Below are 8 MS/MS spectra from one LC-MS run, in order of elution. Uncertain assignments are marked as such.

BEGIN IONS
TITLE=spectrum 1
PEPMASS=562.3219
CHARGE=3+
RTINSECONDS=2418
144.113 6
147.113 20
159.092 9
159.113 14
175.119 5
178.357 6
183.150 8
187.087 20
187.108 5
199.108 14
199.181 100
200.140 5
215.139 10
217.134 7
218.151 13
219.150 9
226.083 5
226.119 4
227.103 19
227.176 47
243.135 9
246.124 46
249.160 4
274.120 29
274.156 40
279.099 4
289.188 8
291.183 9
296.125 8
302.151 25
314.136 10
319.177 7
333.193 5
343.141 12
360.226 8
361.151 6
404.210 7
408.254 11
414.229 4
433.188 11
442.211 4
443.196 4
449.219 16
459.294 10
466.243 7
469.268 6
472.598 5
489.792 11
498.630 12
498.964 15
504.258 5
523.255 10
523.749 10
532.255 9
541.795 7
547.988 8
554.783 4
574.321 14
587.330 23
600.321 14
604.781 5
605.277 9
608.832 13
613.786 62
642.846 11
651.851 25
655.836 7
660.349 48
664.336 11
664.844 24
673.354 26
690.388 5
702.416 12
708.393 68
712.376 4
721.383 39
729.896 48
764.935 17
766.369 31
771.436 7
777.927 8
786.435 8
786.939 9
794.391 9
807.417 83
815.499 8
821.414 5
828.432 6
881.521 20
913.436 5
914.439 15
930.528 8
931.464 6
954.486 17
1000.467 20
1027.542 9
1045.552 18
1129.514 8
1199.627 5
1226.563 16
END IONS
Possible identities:
- LLIEK[+43.0058]DDLKDVAAAK [highly likely]
Peak labels: 147.113 y1; 218.151 y2; 289.188 y3; 360.226 y4; 459.294 y5; 574.321 y6; 702.416 y7; 815.499 y8; 408.254 y8^2; 930.528 y9; 1045.552 y10; 608.832 y11^2; 673.354 y12^2; 729.896 y13^2; 786.435 y14^2; 227.176 b2; 200.140 y2-H2O; 1027.542 y10-H2O; 1199.627 y11-NH3; 600.321 y11-NH3^2; 664.844 y12-NH3^2; 721.383 y13-NH3^2; 777.927 y14-NH3^2; 199.181 a2; 786.939 y14^2 13C

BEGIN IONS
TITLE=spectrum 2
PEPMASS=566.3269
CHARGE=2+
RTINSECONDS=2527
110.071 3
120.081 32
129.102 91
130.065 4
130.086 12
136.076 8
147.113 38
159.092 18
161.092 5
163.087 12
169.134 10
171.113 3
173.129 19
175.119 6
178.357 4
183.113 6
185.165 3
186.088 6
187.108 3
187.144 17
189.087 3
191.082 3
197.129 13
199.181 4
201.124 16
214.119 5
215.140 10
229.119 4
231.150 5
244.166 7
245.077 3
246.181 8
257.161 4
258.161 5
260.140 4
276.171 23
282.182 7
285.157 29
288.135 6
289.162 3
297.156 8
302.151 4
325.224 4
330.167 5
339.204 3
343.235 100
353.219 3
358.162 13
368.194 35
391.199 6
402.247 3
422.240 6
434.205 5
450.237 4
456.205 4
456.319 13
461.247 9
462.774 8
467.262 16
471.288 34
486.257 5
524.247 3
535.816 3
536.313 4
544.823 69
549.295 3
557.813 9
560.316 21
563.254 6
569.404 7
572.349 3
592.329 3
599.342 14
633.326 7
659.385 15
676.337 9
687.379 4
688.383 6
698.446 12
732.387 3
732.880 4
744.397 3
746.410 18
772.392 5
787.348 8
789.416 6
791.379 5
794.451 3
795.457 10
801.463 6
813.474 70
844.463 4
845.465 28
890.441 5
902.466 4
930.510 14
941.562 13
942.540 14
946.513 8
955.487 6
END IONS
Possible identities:
- [+43.0058]-FKDEIIPVK [highly likely]
Peak labels: 147.113 y1; 246.181 y2; 343.235 y3; 456.319 y4; 569.404 y5; 698.446 y6; 813.474 y7; 941.562 y8; 471.288 y8^2; 191.082 b1; 434.205 b3; 676.337 b5; 789.416 b6; 129.102 y1-H2O; 130.086 y1-NH3; 325.224 y3-H2O; 795.457 y7-H2O; 462.774 y8-NH3^2; 302.151 b2-NH3; 772.392 b6-NH3; 163.087 a1; 557.813 prec-NH3^2; 358.162 int DEI; 486.257 int KDEI; 120.081 imm. F

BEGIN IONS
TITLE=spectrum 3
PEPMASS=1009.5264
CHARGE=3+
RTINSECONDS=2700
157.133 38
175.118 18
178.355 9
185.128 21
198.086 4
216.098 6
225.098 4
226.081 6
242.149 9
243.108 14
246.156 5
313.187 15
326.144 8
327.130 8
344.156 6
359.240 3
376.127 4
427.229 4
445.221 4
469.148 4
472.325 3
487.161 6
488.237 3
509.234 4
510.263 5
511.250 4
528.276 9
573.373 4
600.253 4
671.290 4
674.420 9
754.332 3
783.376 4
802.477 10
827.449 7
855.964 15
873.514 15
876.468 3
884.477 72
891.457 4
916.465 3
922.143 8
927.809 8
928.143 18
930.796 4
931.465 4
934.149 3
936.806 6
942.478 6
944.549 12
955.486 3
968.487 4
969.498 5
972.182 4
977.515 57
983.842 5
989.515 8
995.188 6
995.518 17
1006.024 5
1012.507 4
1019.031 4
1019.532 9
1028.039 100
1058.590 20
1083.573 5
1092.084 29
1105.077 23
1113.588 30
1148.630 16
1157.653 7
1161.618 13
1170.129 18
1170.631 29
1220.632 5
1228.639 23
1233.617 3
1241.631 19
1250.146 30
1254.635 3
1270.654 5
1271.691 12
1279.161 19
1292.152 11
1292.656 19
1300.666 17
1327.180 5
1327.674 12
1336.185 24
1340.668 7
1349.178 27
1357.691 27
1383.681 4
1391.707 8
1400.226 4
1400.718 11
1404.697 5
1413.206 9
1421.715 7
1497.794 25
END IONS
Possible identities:
- ALQNTC[+57.0215]LK[+43.0058]TWGGRPENVNAAQTTLLAR [highly likely]
Peak labels: 175.118 y1; 246.156 y2; 359.240 y3; 472.325 y4; 573.373 y5; 674.420 y6; 802.477 y7; 873.514 y8; 944.549 y9; 1058.590 y10; 1157.653 y11; 1497.794 y14; 827.449 y15^2; 855.964 y16^2; 884.477 y17^2; 977.515 y18^2; 1028.039 y19^2; 1113.588 y20^2; 1170.129 y21^2; 1250.146 y22^2; 1300.666 y23^2; 1357.691 y24^2; 1421.715 y25^2; 185.128 b2; 313.187 b3; 427.229 b4; 528.276 b5; 1019.031 y19-H2O^2; 1019.532 y19-NH3^2; 1105.077 y20-NH3^2; 1161.618 y21-NH3^2; 1292.152 y23-NH3^2; 1349.178 y24-NH3^2; 1413.206 y25-NH3^2; 510.263 b5-H2O; 511.250 b5-NH3; 783.376 b7-H2O; 157.133 a2; 198.086 int NT-H2O; 216.098 int NT; 242.149 int LQ; 243.108 int QN; 326.144 int QNT-H2O; 344.156 int QNT; 376.127 int NTC[+57.0215]; 445.221 int C[+57.0215]LK[+43.0058]; 1170.631 y21^2 13C; 1292.656 y23-NH3^2 13C

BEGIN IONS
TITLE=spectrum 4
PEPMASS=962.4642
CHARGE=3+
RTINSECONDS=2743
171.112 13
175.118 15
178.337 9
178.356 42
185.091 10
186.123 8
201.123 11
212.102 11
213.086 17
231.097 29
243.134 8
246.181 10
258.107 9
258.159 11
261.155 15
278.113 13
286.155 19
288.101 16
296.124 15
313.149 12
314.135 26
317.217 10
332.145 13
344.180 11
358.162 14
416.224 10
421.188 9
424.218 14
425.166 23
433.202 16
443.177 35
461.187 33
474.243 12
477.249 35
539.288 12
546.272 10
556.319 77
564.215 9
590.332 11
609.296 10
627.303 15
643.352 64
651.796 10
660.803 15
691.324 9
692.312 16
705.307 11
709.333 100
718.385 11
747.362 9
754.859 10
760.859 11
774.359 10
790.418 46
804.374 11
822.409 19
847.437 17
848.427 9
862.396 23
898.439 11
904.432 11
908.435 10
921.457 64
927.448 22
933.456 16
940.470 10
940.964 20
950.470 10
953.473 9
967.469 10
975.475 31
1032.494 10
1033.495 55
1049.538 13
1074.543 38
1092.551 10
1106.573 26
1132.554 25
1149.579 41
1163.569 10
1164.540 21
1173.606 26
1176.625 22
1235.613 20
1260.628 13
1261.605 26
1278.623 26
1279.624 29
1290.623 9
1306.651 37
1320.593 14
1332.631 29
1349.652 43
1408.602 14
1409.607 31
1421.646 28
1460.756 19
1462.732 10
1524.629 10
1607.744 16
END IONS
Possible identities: none found

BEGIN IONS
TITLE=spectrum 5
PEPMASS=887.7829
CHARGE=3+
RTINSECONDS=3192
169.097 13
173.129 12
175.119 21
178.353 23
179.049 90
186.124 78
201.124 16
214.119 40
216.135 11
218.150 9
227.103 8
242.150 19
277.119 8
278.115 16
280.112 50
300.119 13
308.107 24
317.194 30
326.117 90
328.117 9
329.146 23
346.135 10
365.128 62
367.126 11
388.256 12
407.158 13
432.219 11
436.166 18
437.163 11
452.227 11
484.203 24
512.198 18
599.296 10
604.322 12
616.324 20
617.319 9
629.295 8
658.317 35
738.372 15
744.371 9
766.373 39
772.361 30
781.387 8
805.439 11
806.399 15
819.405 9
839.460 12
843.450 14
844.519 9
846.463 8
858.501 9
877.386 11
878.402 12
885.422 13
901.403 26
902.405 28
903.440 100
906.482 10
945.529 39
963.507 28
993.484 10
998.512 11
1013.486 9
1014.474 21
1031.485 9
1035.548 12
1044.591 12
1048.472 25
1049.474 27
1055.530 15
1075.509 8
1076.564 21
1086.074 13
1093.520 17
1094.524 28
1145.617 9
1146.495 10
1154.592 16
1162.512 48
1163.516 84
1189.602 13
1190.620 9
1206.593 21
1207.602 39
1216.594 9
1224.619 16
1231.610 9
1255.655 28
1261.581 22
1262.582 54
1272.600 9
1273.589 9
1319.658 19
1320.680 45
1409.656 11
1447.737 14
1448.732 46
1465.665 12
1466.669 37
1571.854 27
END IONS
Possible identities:
- SKPETGE[+57.0215]VIGVFESLQPSDTDLGAK [less likely]
- SKPE[+57.0215]TGEVIGVFESLQPSDTDLGAK [less likely]
Peak labels (first sequence): 218.150 y2; 388.256 y4; 604.322 y6; 806.399 y8; 903.440 y9; 452.227 y9^2; 1031.485 y10; 1231.610 y12; 616.324 y12^2; 216.135 b2; 885.422 b8; 998.512 b9; 1055.530 b10; 1154.592 b11; 201.124 y2-NH3; 1013.486 y10-H2O; 1014.474 y10-NH3

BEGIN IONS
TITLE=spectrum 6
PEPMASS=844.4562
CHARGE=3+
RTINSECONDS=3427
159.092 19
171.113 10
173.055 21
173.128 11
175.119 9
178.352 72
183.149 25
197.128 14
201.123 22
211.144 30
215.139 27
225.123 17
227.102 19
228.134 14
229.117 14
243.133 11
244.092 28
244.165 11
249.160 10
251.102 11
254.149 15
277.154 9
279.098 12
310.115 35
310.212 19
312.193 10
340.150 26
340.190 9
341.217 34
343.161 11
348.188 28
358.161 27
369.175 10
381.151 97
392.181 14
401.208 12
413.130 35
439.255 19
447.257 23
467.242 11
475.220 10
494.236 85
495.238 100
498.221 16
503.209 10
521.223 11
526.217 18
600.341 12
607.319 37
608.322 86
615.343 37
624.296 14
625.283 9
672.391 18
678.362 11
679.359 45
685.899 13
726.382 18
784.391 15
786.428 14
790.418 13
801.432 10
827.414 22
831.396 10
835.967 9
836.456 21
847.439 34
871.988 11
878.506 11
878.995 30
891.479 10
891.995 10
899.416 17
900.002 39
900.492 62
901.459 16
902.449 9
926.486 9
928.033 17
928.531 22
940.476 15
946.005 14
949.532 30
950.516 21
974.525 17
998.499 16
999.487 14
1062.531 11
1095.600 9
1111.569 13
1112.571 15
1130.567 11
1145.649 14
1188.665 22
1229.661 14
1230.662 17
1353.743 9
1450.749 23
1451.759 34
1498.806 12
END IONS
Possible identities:
- ELDYLVGAVSNPK[+43.0058]RPFAAIVGGSK [less likely]
Peak labels: 348.188 y4; 447.257 y5; 685.899 y13^2; 786.428 y15^2; 835.967 y16^2; 900.002 y18^2; 949.532 y19^2; 243.133 b2; 358.161 b3; 521.223 b4; 928.531 y10-H2O; 891.479 y18-NH3^2; 225.123 b2-H2O; 340.150 b3-H2O; 503.209 b4-H2O; 215.139 a2

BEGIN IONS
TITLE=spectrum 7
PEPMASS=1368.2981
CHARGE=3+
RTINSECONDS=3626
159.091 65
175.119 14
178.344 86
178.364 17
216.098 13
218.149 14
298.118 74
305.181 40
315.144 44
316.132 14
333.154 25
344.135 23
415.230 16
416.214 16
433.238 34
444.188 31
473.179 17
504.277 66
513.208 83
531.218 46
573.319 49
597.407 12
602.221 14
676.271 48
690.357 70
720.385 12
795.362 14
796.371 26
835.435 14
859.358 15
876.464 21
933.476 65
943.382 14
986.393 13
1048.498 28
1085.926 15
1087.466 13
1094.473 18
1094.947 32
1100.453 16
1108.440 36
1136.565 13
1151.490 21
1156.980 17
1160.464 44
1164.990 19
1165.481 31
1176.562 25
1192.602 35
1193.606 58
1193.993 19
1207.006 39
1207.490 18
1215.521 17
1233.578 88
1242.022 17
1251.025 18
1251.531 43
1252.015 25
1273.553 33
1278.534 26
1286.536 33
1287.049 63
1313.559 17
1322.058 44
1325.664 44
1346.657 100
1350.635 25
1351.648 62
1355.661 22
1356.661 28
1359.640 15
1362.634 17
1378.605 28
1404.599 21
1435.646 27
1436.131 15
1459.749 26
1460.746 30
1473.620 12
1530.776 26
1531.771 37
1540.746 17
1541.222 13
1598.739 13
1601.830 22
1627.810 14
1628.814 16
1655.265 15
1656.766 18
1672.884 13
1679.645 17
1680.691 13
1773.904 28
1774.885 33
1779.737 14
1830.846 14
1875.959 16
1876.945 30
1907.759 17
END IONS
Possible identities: no peptide assigned

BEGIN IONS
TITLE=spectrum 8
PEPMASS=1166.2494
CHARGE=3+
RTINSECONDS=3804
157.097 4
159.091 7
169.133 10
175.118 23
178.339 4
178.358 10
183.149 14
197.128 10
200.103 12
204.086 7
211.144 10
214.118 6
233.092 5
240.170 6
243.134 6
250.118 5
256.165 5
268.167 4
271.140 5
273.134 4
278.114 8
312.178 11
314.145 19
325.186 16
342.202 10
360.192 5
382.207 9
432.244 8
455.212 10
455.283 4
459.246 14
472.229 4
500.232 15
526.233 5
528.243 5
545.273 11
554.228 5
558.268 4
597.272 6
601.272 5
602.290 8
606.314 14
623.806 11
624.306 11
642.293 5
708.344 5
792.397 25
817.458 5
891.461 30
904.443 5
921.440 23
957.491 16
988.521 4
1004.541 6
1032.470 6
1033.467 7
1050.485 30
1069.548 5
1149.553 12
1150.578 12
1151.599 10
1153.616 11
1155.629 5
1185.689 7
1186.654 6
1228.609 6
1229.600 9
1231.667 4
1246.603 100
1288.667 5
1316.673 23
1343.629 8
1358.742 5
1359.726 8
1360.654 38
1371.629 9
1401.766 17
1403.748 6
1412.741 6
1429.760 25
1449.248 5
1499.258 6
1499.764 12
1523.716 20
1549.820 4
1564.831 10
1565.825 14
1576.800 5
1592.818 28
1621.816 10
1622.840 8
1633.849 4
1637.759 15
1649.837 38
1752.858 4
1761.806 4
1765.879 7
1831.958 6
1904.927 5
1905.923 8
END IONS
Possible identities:
- [+43.0058]-GVNWTSIRPVYIYGPLNYNPVEEWFFHR [highly likely]
Peak labels: 175.118 y1; 312.178 y2; 459.246 y3; 606.314 y4; 792.397 y5; 921.440 y6; 1050.485 y7; 1149.553 y8; 1246.603 y9; 623.806 y9^2; 1360.654 y10; 1523.716 y11; 1637.759 y12; 1904.927 y15; 1499.258 y24^2; 200.103 b2; 314.145 b3; 500.232 b4; 601.272 b5; 957.491 b8; 1153.616 b10; 1316.673 b11; 1429.760 b12; 1592.818 b13; 1649.837 b14; 1288.667 b22^2; 1032.470 y7-H2O; 1033.467 y7-NH3; 1228.609 y9-H2O; 1343.629 y10-NH3; 1412.741 b12-NH3; 472.229 a4; 1401.766 a12; 1564.831 a13; 169.133 int PV-CO; 183.149 int PL-CO; 197.128 int PV; 211.144 int PL; 214.118 int VN; 250.118 int NY-CO; 268.167 int GPL; 278.114 int NY; 325.186 int PLN; 360.192 int PVY; 382.207 int GPLN; 455.212 int PVEE; 602.290 int PLNYN; 159.091 imm. W; 624.306 y9^2 13C; 1499.764 y24^2 13C; 1565.825 a13 13C; 1905.923 y15 13C

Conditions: The biological material was derived from Arabidopsis thaliana. The sample: material: whole seedlings; time: 11 days old. The peptides result from digestion with trypsin. Spectra were acquired by HCD fragmentation; the instrument was Orbitrap Fusion Lumos.